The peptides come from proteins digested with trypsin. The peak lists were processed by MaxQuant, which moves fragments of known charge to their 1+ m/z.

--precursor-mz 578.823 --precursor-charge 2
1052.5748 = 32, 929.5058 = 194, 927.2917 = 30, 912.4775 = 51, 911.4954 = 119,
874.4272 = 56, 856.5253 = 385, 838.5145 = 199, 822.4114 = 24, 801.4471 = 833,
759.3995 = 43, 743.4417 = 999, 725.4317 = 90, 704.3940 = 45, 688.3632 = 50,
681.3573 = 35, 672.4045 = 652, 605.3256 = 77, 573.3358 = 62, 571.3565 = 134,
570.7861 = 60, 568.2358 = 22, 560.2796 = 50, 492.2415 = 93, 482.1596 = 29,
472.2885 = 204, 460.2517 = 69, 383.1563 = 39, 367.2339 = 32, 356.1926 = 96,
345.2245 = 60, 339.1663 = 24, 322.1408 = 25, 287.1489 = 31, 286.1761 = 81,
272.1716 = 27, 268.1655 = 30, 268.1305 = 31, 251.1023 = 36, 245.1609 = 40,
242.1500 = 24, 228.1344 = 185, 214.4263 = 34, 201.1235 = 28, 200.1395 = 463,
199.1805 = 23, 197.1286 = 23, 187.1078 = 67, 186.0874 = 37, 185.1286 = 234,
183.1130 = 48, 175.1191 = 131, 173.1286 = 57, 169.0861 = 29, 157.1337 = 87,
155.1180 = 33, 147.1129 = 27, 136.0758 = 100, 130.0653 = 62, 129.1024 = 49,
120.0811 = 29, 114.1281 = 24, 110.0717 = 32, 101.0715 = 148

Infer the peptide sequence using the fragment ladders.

From precursor m/z 578.823 and charge 2+, the neutral mass comes to 1155.631 Da.

From a start of water plus a proton (19.018), the y ions read from the C-terminal end:
y1 175.1191: +156.1013 = R
y3 345.2245: +170.1054 = possibly A + V, or G + L/I (order not shown)
y4 460.2517: +115.0272 = D
y5 573.3358: +113.0841 = L/I
y6 688.3632: +115.0274 = D
y7 801.4471: +113.0839 = L/I
Last y ion to whole peptide (MH+): 355.19 = a gap that this step does not resolve

b ladder as read from the N-terminus, with a proton (1.007) as the base:
b2 242.1500: +241.1427 = possibly L/I + Q (order not shown)
b3 356.1926: +114.0426 = N

The steps fix {241.1427}NLDLD{170.1054}R, where a mass stands for residues that they leave open. Read L as L or I.

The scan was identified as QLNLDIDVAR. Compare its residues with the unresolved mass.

QL accounts for the 241.1427 gap (calc. 241.143).
VA accounts for the 170.1054 gap (calc. 170.106).
The peptide's calculated mass is 1155.625 Da.

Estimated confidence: high
Ion assignments: y1 = 175.12, y3 = 345.22, y4 = 460.25, y5 = 573.34, y6 = 688.36, y7 = 801.45, b2 = 242.15, b3 = 356.19, b3-NH3 = 339.17, a1 = 101.07